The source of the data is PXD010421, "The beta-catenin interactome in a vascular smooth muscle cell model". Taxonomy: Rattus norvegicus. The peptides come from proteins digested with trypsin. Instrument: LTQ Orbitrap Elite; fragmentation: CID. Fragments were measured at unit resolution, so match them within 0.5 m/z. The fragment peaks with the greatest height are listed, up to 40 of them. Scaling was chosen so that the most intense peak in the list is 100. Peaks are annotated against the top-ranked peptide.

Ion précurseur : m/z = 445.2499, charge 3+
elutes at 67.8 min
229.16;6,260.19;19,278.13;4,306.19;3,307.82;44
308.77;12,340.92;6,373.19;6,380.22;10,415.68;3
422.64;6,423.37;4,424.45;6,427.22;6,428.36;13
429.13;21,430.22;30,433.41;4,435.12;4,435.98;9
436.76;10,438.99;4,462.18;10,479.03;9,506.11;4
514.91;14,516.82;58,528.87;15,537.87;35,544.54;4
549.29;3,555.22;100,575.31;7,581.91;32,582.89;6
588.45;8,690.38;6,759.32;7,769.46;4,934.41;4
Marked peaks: {"260.19": "y2 +LK", "462.18": "y4 +SD", "575.31": "y5 +L", "690.38": "y6 +D", "514.91": "y9^2 +KPI", "588.45": "y10^2 +F", "306.19": "b2 +(cam)-TF", "759.32": "b6", "380.22": "b6^2", "436.76": "b7^2 +L", "537.87": "b9^2 +SD", "528.87": "b9-H2O^2", "278.13": "a2"}
Call: (cam)-TFKPIDLSDLK - good
Modifications: carbamidomethylation on the N-terminus | Elemental formula: C61H100N14O19 | Precursor error: -0.8 ppm | Matched intensity: 26% | Measured neutral mass: 1332.728 Da | Residues whose order the peaks leave open: K3-I5, S8-D9, L10-K11